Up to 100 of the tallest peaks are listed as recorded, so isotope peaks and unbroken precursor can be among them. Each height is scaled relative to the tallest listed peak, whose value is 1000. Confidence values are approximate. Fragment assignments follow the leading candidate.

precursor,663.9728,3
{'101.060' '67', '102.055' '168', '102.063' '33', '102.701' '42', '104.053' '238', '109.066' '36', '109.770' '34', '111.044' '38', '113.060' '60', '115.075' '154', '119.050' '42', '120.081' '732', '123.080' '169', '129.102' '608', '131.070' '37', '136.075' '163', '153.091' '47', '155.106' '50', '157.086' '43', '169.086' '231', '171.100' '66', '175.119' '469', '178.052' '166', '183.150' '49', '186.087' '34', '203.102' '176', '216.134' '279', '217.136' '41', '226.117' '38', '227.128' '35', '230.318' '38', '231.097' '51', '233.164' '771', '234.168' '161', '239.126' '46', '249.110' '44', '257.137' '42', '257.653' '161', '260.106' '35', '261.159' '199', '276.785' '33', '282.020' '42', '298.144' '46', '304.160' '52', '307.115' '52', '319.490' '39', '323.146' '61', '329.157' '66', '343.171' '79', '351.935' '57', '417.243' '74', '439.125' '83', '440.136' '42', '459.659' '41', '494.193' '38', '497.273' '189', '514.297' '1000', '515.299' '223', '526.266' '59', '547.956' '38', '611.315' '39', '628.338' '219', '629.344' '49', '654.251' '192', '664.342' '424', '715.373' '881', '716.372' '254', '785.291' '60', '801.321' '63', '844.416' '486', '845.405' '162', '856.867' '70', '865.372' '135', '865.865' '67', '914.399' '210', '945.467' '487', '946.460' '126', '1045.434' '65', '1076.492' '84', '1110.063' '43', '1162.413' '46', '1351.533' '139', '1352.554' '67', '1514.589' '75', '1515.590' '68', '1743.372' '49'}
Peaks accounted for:
| m/z | ion |
|---|---|
| 175.119 | y1 +R |
| 304.160 | y2 +E |
| 417.243 | y3 +L |
| 514.297 | y4 +P |
| 257.653 | y4^2 |
| 628.338 | y5 +N |
| 715.373 | y6 +S |
| 844.416 | y7 +E |
| 945.467 | y8 +T |
| 1076.492 | y9 +M |
| 1351.533 | y11 +C(cam)D |
| 865.372 | y14^2 +SKY |
| 261.159 | b2 +IF |
| 914.399 | b7 |
| 1045.434 | b8 +M |
| 497.273 | y4-17 |
| 611.315 | y5-17 |
| 856.867 | y14-17^2 |
| 233.164 | a2 |
| 203.102 | int(TE-28) |
| 216.134 | int(SK) |
| 231.097 | int(TE) |
| 439.125 | int(YC(cam)D) |
| 526.266 | int(FSKY) |
| 102.055 | imm(E) |
| 104.053 | imm(M) |
| 120.081 | imm(F) |
| 136.075 | imm(Y) |
| 217.136 | int(SK) isotope |
| 234.168 | a2 isotope |
| 515.299 | y4 isotope |
| 629.344 | y5 isotope |
| 716.372 | y6 isotope |
Candidates, best first:
1. IFSKYC(cam)DMTESNPLER (prob. 0.99)
Modifications: carbamidomethylation on C6 | Chemical formula: C85H132N22O29S2 | Monoisotopic mass: 1988.8972 Da | Share of listed intensity explained: 66% | Bonds covered: 11 of 15 | Source protein: Cysteine-rich secretory protein 1 (CRISP1, P54107) | Position in protein: 77-92 | Species: Homo sapiens | Measured neutral mass: 1988.897 Da | Residues whose order the peaks leave open: I1-F2, S3-Y5, C6-D7

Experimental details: Sample species: Homo sapiens. Recorded for this sample: material: ejaculated spermatozoa. Digest: trypsin. Frag. method: HCD.